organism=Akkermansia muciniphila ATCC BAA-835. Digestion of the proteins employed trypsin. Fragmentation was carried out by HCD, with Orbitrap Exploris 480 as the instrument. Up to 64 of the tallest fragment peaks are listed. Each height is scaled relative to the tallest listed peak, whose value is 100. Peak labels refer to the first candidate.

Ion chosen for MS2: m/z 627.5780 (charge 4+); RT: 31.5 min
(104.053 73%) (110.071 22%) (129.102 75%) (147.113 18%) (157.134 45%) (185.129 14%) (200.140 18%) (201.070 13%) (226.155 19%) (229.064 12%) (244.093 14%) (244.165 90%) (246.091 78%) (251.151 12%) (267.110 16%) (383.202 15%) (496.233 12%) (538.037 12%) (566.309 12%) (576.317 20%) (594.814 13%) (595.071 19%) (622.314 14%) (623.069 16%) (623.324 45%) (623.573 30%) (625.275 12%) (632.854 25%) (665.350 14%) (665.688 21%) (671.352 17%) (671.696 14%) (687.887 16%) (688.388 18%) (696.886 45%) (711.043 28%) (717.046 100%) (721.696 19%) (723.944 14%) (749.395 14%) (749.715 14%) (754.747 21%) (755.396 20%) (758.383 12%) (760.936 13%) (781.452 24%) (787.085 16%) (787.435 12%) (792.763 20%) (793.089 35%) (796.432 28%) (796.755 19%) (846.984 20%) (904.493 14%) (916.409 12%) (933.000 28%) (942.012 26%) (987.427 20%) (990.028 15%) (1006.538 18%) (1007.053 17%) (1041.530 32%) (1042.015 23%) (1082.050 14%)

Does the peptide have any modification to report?
No reportable modification.

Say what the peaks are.
  147.11 y1 +K
  244.17 y2 +P
  576.32 y10++
  632.85 y11++ +L
  696.89 y12++ +Q
  760.94 y13++ +K
  942.01 y16++ +YQA
  1006.54 y17++ +E
  671.35 y17+++
  717.05 y18+++ +H
  538.04 y18++++
  754.75 y19+++ +I
  566.31 y19++++
  792.76 y20+++ +N
  594.81 y20++++
  246.09 b2 +MN
  496.23 b4 +IH
  625.28 b5 +E
  916.41 b7 +YQ
  987.43 b8 +A
  1082.05 b18++
  721.70 b18+++
  129.10 y1-H2O
  226.16 y2-H2O
  687.89 y12-H2O++
  787.44 y14-H2O++
  933.00 y16-H2O++
  229.06 b2-NH3
  623.07 precursor-H2O++++
  623.32 precursor-NH3++++
  200.14 AK internal
  251.15 IH internal
  267.11 HE internal
  104.05 immonium M
  110.07 immonium H
  623.57 precursor-NH3++++ iso1
  688.39 y12-H2O++ iso1

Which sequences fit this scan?
MNIHEYQAKQLFERFGVATPK - 99%